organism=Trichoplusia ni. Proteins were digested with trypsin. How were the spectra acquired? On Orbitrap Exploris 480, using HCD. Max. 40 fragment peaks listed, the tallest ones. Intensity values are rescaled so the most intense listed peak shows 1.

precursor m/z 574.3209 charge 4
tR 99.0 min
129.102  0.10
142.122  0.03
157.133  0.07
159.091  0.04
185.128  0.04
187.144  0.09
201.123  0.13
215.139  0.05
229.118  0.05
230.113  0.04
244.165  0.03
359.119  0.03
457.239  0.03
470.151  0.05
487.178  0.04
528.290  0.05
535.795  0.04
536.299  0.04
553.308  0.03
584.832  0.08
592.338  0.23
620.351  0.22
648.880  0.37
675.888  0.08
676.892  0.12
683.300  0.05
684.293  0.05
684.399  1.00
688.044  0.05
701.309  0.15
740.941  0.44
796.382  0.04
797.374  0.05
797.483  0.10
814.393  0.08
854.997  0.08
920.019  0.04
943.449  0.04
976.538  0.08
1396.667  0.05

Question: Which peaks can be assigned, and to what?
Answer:
535.795,y8++
592.338,y9++ +L
648.880,y10++ +L
684.399,y11++ +A
740.941,y12++ +L
797.483,y13++ +L
854.997,y14++ +D
976.538,y16++ +NE
215.139,b2+ +LT
457.239,b4+ +QN
701.309,b6+ +ED
814.393,b7+ +L
129.102,y1-H2O+
675.888,y11-NH3++
683.300,b6-H2O+
796.382,b7-H2O+
797.374,b7-NH3+
187.144,a2+
157.133,LA-CO internal
185.128,LA internal
201.123,DL-CO internal
229.118,DL internal
230.113,TQ internal
359.119,NED internal
487.178,QNED internal
159.091,imm W
536.299,y8++ isotope

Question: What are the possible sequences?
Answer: LTQNEDLLALLQWRARPEK
Assignment confidence: 0.99
Other candidates: none